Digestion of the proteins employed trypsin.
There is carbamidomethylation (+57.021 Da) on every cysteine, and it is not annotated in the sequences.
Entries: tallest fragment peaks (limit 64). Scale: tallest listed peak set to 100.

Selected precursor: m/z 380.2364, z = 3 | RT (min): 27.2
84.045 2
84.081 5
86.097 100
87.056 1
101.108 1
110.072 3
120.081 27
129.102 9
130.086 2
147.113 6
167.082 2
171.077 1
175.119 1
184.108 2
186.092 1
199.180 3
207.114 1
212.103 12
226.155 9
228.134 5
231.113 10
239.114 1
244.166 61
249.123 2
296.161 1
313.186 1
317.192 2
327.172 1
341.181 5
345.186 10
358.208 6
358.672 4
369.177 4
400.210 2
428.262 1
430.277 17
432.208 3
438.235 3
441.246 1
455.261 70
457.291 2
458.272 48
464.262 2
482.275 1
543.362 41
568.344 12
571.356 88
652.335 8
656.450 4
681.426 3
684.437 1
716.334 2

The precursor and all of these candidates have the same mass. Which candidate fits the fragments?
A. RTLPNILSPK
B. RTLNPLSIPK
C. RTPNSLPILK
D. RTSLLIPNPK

D, i.e. RTSLLIPNPK. Series b and y, matched ions: 2 for A, 2 for B, 1 for C and 11 for D.

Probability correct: 0.99
Assigned peaks: 84.081 is imm. K-17 | 86.097 is imm. L/I | 87.056 is imm. N | 101.108 is imm. K | 129.102 is y1-18 | 130.086 is y1-17 | 147.113 is y1 | 184.108 is int(PN-28) | 212.103 is int(PN) | 226.155 is y2-18 | 228.134 is y4^2+ | 244.166 is y2 | 317.192 is a3 | 341.181 is y3-17 | 345.186 is b3 | 358.208 is y3 | 430.277 is a4 | 438.235 is y4-17 | 441.246 is b4-17 | 455.261 is y4 | 458.272 is b4 | 543.362 is a5 | 568.344 is y5 | 571.356 is b5 | 656.450 is a6 | 681.426 is y6 | 684.437 is b6